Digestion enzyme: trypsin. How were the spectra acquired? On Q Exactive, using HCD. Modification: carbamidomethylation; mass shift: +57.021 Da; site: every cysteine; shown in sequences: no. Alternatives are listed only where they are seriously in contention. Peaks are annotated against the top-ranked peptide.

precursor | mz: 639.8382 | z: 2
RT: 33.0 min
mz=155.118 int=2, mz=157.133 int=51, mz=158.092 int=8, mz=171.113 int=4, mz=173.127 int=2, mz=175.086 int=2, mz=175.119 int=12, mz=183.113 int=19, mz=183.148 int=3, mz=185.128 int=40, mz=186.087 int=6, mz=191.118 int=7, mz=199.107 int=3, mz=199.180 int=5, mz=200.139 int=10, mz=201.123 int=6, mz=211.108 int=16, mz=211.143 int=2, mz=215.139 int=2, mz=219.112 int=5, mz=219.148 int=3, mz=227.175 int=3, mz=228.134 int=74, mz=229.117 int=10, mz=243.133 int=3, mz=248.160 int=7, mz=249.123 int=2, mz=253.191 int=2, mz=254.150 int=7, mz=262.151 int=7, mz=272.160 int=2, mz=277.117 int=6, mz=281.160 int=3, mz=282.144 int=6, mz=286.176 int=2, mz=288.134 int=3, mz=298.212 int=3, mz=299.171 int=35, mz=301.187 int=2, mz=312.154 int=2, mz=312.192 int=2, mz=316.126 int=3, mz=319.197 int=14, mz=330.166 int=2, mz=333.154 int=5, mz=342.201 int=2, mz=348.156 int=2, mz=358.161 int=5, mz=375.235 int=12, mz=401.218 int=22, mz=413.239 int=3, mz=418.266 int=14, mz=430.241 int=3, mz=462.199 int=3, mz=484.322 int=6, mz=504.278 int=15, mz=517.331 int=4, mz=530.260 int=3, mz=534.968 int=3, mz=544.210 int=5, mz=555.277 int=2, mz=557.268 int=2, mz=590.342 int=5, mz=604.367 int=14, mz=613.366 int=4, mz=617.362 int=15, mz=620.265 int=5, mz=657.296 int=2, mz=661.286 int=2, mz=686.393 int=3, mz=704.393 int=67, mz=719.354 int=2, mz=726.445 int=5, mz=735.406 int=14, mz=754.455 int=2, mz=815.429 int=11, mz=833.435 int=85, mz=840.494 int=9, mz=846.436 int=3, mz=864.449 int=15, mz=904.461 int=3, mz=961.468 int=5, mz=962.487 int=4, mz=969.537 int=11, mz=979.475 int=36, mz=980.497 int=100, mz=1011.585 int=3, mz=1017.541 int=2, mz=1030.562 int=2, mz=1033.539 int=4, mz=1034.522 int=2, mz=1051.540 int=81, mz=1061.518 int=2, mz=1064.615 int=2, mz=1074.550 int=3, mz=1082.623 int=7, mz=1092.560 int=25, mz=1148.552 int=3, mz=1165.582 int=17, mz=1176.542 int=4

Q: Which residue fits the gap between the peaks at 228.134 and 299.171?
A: Gap of 71.037 observed, consistent with residue mass 71.037 for alanine (A).

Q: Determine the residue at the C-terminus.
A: Arginine, written R.

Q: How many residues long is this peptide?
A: Its length is 11 residues.

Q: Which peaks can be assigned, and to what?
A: 980.50 y8 | 833.44 y7 | 1051.54 y9 | 228.13 b2 | 704.39 y6 | 299.17 b3 | 183.11 SL-H2O internal | 1165.58 y10 | 211.11 b2-NH3 | 617.36 y5 | 504.28 y4 | 375.24 y3 | 175.12 y1 | 815.43 y7-H2O | 200.14 a2 | 158.09 y1-NH3 | 191.12 AF-CO internal | 262.15 y2 | 201.12 SL internal | 186.09 NA internal | 282.14 b3-NH3 | 277.12 FE internal | 333.15 NAF internal | 219.11 AF internal | 962.49 y8-H2O | 1033.54 y9-H2O | 281.16 b3-H2O | 1148.55 y10-NH3 | 243.13 LE internal | 462.20 NAFE internal | 557.27 b5-H2O | 215.14 LE-CO internal | 348.16 AFE internal | 249.12 FE-CO internal | 173.13 SL-CO internal | 312.15 ESL-H2O internal | 330.17 ESL internal | 1034.52 y9-NH3

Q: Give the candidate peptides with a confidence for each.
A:
- LNAFESLELSR	99%

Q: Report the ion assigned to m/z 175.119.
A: Identity of m/z 175.119: y1 - the last residue (R), charge 1+.

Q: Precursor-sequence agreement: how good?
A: With a calculated m/z of 639.8381, the error comes to +0.2 ppm.

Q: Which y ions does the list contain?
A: y1, y2, y3, y4, y5, y6, y7, y8, y9 and y10.